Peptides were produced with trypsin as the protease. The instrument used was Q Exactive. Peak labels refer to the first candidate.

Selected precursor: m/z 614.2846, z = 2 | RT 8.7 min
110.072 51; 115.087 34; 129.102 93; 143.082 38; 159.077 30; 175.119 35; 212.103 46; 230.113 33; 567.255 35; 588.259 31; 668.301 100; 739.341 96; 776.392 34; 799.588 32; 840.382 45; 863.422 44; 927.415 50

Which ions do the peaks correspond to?
a2 (115.09) | b2 (143.08) | int. AS (159.08) | y1 (175.12) | b3-H2O (212.10) | b3 (230.11) | y5 (567.26) | y6 (668.30) | y7 (739.34) | y8-CH4SO (776.39) | y8 (840.38) | y9-CH4SO (863.42) | y9 (927.42)

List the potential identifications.
AASASTATGTM(+15.99)SR
ID confidence: confident

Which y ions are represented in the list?
y1, y5, y6, y7, y8 and y9.